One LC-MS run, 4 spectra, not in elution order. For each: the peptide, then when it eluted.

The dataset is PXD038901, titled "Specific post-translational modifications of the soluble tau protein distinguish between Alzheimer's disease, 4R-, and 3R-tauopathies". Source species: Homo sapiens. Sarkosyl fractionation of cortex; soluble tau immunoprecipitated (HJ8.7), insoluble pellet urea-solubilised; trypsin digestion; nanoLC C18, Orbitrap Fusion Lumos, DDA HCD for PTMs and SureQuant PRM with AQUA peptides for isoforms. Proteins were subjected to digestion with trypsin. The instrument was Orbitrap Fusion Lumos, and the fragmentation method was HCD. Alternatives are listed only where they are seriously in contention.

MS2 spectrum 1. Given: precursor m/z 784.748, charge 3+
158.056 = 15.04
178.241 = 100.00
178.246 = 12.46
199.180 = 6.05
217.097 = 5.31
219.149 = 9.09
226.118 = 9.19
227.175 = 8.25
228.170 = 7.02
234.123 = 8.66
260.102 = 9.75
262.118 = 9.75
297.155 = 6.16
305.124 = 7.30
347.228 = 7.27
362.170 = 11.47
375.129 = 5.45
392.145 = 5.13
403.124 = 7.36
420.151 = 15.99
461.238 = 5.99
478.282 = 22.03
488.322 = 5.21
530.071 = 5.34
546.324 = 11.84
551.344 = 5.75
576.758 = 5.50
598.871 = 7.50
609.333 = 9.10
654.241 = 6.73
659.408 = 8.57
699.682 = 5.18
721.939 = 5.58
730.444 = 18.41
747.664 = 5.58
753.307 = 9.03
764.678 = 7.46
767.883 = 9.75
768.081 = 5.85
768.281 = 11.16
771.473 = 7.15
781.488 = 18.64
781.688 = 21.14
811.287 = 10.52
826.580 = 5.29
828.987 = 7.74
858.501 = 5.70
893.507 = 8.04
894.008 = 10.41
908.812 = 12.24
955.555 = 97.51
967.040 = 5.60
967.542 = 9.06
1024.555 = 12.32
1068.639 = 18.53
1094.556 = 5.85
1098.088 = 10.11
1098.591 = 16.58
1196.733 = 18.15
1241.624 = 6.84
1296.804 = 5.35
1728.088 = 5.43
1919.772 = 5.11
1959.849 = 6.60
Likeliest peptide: [Carbamyl]-NFDFEDVFVKIPQAIAQLSK 90%
Peak identities:
mz,ion
347.228,y3
546.324,y5
659.408,y6
730.444,y7
858.501,y8
955.555,y9
478.282,y9 2+
1068.639,y10
1196.733,y11
598.871,y11 2+
721.939,y13 2+
771.473,y14 2+
828.987,y15 2+
893.507,y16 2+
967.040,y17 2+
1024.555,y18 2+
1098.088,y19 2+
158.056,b1
305.124,b2
420.151,b3
811.287,b6
403.124,b3-NH3
1094.556,b19-H2O 2+
226.118,internal PQ
228.170,internal VK
297.155,internal PQA
362.170,internal DVF
392.145,internal DFE
461.238,internal DVFV
488.322,internal FVKI
609.333,internal PQAIAQ
894.008,y16 2+ iso1
967.542,y17 2+ iso1
1098.591,y19 2+ iso1
tR = 61.4 min

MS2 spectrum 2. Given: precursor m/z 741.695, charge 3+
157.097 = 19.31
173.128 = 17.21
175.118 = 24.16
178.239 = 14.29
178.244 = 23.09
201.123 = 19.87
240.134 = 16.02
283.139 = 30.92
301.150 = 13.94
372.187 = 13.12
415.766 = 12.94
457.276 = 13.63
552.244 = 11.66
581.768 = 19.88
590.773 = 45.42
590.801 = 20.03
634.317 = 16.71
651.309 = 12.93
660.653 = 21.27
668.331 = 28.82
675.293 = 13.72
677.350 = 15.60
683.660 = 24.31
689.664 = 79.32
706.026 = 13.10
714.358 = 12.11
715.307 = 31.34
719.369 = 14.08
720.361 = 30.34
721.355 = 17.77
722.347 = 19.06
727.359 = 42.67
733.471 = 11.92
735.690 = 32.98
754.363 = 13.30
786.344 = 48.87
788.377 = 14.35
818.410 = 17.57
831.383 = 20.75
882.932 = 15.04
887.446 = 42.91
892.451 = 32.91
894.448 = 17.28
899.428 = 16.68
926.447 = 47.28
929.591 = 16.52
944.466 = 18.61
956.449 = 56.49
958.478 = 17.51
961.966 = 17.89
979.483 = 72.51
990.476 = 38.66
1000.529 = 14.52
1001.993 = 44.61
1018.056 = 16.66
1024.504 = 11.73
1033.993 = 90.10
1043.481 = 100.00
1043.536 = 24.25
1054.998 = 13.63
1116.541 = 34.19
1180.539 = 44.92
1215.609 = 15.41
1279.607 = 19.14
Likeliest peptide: [Carbamyl]-ISGASEKDIVHSGLAYTM[Oxidation]ER 85%
Peak identities:
mz,ion
175.118,y1
552.244,y4
715.307,y5
786.344,y6
899.428,y7
956.449,y8
1043.481,y9
1180.539,y10
590.773,y10 2+
1279.607,y11
754.363,y13 2+
818.410,y14 2+
882.932,y15 2+
926.447,y16 2+
961.966,y17 2+
990.476,y18 2+
660.653,y18 3+
1033.993,y19 2+
689.664,y19 3+
157.097,b1
301.150,b3
372.187,b4
831.383,b8
944.466,b9
1043.536,b10
590.801,b11 2+
634.317,b12 2+
719.369,b14 2+
651.309,y5-CH4SO
722.347,y6-CH4SO
892.451,y8-CH4SO
979.483,y9-CH4SO
1116.541,y10-CH4SO
581.768,y10-H2O 2+
1215.609,y11-CH4SO
894.448,y16-CH4SO 2+
958.478,y18-CH4SO 2+
1001.993,y19-CH4SO 2+
283.139,b3-H2O
720.361,precursor-CH4SO 3+
735.690,precursor-H2O 3+
tR = 36.7 min

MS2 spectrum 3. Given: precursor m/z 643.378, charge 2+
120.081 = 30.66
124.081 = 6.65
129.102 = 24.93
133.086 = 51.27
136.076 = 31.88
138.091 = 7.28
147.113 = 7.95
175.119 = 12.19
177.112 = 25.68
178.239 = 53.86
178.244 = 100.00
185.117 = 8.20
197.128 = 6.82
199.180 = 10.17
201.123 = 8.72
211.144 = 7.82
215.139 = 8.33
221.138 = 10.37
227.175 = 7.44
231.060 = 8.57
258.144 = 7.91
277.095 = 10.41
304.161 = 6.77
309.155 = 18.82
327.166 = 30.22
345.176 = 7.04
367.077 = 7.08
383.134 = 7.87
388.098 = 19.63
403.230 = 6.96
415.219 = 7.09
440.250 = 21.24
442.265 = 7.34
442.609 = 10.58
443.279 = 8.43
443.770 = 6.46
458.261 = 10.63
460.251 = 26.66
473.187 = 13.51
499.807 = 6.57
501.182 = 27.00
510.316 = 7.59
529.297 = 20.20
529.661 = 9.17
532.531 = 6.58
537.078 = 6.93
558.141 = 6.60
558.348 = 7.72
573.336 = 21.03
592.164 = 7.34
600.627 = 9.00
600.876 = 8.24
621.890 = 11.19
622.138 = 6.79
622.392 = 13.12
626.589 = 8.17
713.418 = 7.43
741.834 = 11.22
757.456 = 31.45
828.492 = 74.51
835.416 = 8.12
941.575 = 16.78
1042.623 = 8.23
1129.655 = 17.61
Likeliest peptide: [Carbamyl]-LSTIALALGVER 90%
Peak identities:
mz,ion
175.119,y1
304.161,y2
403.230,y3
460.251,y4
573.336,y5
757.456,y7
828.492,y8
941.575,y9
1042.623,y10
1129.655,y11
345.176,b3
458.261,b4
529.297,b5
713.418,b7
327.166,b3-H2O
440.250,b4-H2O
129.102,a1
tR = 59.0 min

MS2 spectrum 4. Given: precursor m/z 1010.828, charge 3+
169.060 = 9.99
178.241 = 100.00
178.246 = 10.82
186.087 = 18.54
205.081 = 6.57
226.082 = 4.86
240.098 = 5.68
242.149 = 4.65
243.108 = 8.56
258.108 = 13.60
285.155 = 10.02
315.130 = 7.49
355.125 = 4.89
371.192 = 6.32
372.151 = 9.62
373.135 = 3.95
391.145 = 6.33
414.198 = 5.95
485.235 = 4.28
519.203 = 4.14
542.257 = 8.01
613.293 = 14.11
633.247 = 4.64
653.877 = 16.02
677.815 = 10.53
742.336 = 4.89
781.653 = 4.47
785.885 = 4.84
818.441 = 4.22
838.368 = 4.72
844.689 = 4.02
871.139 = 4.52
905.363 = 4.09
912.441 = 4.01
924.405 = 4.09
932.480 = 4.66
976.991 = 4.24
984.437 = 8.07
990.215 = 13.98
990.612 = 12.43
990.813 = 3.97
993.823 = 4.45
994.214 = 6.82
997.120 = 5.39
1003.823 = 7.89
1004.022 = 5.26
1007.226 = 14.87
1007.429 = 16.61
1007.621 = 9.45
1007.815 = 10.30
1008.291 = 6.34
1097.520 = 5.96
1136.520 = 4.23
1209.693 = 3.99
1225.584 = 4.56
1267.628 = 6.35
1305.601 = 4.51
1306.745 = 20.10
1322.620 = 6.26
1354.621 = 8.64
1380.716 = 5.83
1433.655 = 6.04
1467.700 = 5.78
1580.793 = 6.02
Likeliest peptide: GQVEQANQELQELIQSVKDFLNQEGAD 99%
Peak identities:
mz,ion
205.081,y2
391.145,y4
519.203,y5
633.247,y6
1136.520,y10
1322.620,y12
186.087,b2
285.155,b3
414.198,b4
542.257,b5
613.293,b6
984.437,b9
1097.520,b10
1225.584,b11
1354.621,b12
1467.700,b13
1580.793,b14
373.135,y4-H2O
1305.601,y12-NH3
1433.655,y13-NH3
169.060,b2-NH3
838.368,b8-NH3
240.098,internal EGA-H2O
258.108,internal EGA
315.130,internal QEG
371.192,internal QEL
372.151,internal NQE
485.235,internal QVEQ
tR = 63.9 min